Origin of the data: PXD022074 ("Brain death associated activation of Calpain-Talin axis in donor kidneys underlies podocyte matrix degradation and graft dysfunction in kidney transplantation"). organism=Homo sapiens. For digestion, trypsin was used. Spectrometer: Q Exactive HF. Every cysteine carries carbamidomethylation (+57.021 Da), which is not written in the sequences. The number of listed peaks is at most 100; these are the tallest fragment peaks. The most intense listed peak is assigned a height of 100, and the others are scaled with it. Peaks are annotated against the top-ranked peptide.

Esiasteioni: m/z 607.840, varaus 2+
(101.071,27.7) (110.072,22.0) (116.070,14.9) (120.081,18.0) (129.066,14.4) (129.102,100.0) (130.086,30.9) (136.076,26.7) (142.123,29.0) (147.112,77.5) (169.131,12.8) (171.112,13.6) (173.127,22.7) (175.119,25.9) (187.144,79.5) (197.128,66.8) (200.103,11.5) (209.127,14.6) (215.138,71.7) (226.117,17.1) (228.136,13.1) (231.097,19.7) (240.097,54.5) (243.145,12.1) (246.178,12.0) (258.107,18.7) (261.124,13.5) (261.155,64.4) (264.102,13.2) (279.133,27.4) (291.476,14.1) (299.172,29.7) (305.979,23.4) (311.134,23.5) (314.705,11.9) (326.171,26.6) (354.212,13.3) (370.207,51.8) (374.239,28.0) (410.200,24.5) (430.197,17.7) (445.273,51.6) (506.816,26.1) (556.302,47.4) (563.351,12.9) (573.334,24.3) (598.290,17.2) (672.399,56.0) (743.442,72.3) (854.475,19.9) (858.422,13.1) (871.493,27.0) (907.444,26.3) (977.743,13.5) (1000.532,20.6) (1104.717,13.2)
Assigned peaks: 129.10: y1-H2O; 187.14: a2; 147.11: y1; 743.44: y7; 215.14: b2; 197.13: b2-H2O; 261.16: y2; 672.40: y6; 240.10: internal EQ-H2O; 370.21: internal AVQA; 445.27: y4; 556.30: y5-NH3; 130.09: y1-NH3; 299.17: internal QAV; 374.24: y3; 101.07: imm(Q); 871.49: y8; 326.17: b3-H2O; 573.33: y5; 1000.53: y9; 854.48: y8-NH3; 231.10: internal TE; 258.11: internal EQ; 171.11: internal AV; 243.15: y2-H2O; 200.10: internal QA
Best hit: LTEQAVQAINK (near certain)
Chemical formula: C52H91N15O18; Calculated monoisotopic mass: 1213.6667 Da; Bonds covered: 9 of 10; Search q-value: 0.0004; Neutral mass: 1213.665 Da; Order taken from the database: L1-T2